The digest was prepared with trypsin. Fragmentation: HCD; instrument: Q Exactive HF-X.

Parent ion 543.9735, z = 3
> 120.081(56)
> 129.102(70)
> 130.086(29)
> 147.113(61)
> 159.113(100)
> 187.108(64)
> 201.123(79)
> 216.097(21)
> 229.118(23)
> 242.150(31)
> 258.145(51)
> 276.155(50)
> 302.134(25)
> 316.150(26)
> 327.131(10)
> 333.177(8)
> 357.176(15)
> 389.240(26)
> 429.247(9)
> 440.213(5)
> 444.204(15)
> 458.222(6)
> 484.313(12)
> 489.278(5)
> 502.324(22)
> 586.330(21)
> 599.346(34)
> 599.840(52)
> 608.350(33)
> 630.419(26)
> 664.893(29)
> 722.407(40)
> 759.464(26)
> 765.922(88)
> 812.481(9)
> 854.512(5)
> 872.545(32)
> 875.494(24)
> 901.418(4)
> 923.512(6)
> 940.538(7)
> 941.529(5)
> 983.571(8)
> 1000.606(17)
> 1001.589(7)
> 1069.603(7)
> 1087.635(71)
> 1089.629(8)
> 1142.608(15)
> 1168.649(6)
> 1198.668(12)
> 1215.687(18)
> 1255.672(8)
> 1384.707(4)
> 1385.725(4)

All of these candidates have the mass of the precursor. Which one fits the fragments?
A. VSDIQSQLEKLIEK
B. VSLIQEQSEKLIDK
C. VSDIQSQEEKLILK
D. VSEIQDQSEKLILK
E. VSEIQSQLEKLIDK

A = VSDIQSQLEKLIEK. Matching b and y ions: 16 for A, 6 for B, 11 for C, 5 for D and 7 for E.

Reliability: very strong
Peaks accounted for: 159.113 -> a2, 765.922 -> y13(2+), 201.123 -> int DI-CO, 1087.635 -> y9, 129.102 -> y1-H2O, 187.108 -> b2, 147.113 -> y1, 599.840 -> y10-NH3(2+), 258.145 -> y2-H2O, 276.155 -> y2, 722.407 -> y12(2+), 599.346 -> y10-H2O(2+), 608.350 -> y10(2+), 872.545 -> y7, 242.150 -> int IQ, 130.086 -> y1-NH3, 664.893 -> y11(2+), 316.150 -> int SDI, 759.464 -> y6, 389.240 -> y3, 630.419 -> y5, 302.134 -> b3, 229.118 -> int DI, 502.324 -> y4, 216.097 -> int QS, 1215.687 -> y10, 1000.606 -> y8, 357.176 -> int DIQ, 1198.668 -> y10-NH3, 484.313 -> y4-H2O, 983.571 -> y8-NH3, 458.222 -> int SQLE